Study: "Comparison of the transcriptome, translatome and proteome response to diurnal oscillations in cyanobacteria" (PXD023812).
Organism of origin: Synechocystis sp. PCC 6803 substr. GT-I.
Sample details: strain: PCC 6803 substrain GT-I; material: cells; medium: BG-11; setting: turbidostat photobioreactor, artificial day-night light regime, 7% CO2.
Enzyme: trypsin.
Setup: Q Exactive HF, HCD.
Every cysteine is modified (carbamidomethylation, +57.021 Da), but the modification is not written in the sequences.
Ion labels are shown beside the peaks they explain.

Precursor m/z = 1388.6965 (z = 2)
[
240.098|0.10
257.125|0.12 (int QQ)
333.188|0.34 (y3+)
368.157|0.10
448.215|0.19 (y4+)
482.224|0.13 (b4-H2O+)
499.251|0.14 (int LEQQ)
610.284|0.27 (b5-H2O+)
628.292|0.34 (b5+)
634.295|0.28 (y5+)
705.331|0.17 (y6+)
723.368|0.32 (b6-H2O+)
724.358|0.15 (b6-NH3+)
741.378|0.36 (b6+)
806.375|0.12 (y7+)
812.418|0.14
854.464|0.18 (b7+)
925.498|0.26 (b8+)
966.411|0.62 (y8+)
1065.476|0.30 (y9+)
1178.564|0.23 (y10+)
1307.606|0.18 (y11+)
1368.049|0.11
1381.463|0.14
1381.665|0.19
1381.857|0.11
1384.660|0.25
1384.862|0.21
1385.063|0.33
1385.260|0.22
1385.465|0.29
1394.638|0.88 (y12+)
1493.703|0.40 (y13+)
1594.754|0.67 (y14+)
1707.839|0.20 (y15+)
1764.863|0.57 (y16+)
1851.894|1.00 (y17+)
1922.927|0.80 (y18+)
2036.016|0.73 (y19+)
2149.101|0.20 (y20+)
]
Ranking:
1. ELEQQILASGLTVSELVCTAWDSAR, 0.99
Calculated monoisotopic mass: 2775.3749 Da
Precursor mass error: +1.3 ppm
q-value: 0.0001
Protein match: Catalase-peroxidase (katG, P73911)
Organism: Synechocystis sp.
Precursor neutral mass: 2775.378 Da
Residues the ladder does not order: E1-Q5, S23-R25